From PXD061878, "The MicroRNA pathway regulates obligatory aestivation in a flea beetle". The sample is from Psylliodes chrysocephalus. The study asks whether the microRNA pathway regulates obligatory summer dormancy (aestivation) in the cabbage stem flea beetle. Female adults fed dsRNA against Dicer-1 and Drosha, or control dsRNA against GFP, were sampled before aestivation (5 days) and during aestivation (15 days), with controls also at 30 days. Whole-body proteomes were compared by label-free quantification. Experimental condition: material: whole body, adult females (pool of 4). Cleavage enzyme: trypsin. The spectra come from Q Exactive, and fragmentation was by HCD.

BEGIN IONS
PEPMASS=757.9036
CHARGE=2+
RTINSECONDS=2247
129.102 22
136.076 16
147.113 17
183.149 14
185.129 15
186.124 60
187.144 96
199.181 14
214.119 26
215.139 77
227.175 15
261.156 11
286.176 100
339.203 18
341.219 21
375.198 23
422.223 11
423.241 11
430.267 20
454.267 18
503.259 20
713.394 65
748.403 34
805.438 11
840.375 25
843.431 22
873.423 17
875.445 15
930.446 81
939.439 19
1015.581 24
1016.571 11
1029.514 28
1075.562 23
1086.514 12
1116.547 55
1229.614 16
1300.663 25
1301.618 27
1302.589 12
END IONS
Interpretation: TIALSVGC[+57.0215]PIQNNK - very strong
Modified residues: carbamidomethylation on C8 | Theoretical neutral mass: 1513.7923 Da | Share of listed intensity explained: 58% | Bonds covered: 11 of 13 | Order taken from the database: T1-I2, P9-I10
Explained peaks: 129.102 is y1-H2O, 147.113 is y1, 185.129 is int. IA, 187.144 is a2, 215.139 is b2, 261.156 is y2, 286.176 is b3, 339.203 is int. PIQ, 375.198 is y3, 503.259 is y4, 713.394 is y6, 873.423 is y7, 930.446 is y8, 1029.514 is y9, 1116.547 is y10, 1300.663 is y12